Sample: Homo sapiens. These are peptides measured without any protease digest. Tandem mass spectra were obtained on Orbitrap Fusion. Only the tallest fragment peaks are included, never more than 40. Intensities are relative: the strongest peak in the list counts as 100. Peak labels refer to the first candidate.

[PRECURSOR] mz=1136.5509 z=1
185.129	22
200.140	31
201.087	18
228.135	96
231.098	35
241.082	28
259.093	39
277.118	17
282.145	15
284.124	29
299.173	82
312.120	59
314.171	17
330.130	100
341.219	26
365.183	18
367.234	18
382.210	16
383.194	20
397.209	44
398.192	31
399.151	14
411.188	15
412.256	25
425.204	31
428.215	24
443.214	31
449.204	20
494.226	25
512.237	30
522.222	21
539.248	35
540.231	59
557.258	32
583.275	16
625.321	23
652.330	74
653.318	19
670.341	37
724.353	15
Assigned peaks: 231.10 a2, 259.09 b2, 277.12 y2-H2O, 299.17 ALN internal, 314.17 EAL internal, 330.13 b3, 341.22 LNL internal, 412.26 ALNL internal, 428.22 EALN internal, 443.21 b4, 449.20 y4-H2O, 539.25 b5-H2O, 540.23 b5-NH3, 557.26 b5, 652.33 b6-H2O, 653.32 b6-NH3, 670.34 b6, 724.35 b7-NH3
Interpretation: EEALNLATEF
Probability: 99%
Also possible: none
Modified residues: none
Monoisotopic mass: 1135.5397 Da
Error: +3.4 ppm
Bond coverage: 5 of 9
Organism: Homo sapiens
Precursor neutral mass: 1135.544 Da